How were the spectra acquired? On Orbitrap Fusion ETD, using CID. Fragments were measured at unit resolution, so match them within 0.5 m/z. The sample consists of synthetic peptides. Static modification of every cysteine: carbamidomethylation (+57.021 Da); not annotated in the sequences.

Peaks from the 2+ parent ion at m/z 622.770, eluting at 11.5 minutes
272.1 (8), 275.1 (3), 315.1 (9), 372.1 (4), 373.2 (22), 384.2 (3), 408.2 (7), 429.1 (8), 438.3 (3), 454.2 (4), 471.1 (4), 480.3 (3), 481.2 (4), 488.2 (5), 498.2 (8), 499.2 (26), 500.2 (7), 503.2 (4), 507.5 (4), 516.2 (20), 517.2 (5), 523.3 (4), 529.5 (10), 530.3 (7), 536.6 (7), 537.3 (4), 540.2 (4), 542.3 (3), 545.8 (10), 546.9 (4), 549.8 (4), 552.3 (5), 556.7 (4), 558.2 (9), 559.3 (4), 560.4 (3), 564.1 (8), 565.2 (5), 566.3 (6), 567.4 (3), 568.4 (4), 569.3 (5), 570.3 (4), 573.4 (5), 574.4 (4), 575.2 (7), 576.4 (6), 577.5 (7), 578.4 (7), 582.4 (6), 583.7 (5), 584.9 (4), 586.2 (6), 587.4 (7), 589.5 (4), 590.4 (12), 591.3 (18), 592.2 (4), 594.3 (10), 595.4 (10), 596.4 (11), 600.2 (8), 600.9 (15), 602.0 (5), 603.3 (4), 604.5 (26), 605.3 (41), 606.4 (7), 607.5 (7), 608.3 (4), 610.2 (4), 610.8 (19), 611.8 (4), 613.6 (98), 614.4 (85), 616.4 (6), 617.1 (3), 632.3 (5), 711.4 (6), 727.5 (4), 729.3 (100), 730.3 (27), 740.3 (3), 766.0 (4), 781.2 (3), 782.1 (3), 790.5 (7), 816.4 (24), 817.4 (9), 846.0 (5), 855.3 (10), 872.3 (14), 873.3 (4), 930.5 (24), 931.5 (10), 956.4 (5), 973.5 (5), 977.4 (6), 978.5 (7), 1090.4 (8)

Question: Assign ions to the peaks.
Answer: y2 +PR 272.1 | y3 +T 373.2 | y5 +SD 575.2 | y6 +G 632.3 | y7 +P 729.3 | y8 +S 816.4 | y9 +N 930.5 | y10 +C 1090.4 | y10^2+ 545.8 | y11^2+ +P 594.3 | b3 +GPC 315.1 | b4 +N 429.1 | b5 +S 516.2 | b9 872.3 | b10 +T 973.5 | y5-NH3 558.2 | y7-H2O 711.4 | b5-H2O 498.2 | b5-NH3 499.2 | b8-NH3 740.3 | b9-NH3 855.3 | b10-NH3 956.4 | prec-H2O^2+ 613.6 | b5-NH3 iso1 500.2 | b5 iso1 517.2 | y5-NH3 iso1 559.3 | y7 iso1 730.3 | y8 iso1 817.4 | b9 iso1 873.3 | y9 iso1 931.5

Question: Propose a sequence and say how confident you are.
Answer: GPCNSPGSDTPR
Estimated probability: 0.99

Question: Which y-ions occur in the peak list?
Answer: y2, y3, y5, y6, y7, y8, y9, y10 and y11.

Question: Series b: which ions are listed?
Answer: b3, b4, b5, b9 and b10.

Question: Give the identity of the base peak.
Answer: Assignment for m/z 729.3: y7, i.e. the last 7 residues (PGSDTPR), charge 1+.

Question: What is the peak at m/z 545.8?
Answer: m/z 545.8, ion y10^2+, the last 10 residues (CNSPGSDTPR), charge 2+.